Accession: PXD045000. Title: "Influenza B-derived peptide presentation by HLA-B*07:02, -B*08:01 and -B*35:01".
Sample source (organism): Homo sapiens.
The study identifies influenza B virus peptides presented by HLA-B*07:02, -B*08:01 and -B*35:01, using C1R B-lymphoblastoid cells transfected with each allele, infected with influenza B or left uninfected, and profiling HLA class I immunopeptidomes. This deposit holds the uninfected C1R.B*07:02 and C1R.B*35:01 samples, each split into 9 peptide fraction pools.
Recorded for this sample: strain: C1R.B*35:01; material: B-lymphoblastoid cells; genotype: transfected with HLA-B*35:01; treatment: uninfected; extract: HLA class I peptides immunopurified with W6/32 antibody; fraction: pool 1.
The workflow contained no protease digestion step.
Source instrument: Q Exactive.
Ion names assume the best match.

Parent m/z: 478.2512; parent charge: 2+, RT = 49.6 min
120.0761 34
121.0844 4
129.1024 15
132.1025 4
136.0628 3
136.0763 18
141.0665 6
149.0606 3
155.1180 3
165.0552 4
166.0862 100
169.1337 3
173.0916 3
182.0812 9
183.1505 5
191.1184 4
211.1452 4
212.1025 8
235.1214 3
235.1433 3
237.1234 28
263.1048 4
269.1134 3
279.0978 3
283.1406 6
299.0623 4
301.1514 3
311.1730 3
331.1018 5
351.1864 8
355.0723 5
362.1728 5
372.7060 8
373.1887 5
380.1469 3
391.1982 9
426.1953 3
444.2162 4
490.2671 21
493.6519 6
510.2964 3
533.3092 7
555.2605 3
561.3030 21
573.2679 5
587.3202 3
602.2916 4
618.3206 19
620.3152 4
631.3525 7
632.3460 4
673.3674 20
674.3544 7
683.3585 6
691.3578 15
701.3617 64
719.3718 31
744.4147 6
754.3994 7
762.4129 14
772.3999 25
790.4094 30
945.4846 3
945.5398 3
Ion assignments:
166.0862	y(1) +F
237.1234	y(2) +A
391.1982	b(3) +KFD
490.2671	b(4) +V
561.3030	b(5) +A
618.3206	b(6) +G
719.3718	b(7) +T
790.4094	b(8) +A
373.1887	b(3)-18
301.1514	b(6)-17^2+
701.3617	b(7)-18
351.1864	b(7)-18^2+
772.3999	b(8)-18
533.3092	a(5)
762.4129	a(8)
173.0916	internal-TA
263.1048	internal-FD
362.1728	internal-FDV
Shortlist:
1) KFDVAGTAF: 99%
PTMs: none; Theoretical neutral mass: 954.4811 Da; Precursor mass error: +7.1 ppm; Share of listed intensity explained: 58%; Bond coverage: 6 of 8; Measured neutral mass: 954.488 Da; Order taken from the database: K1-D3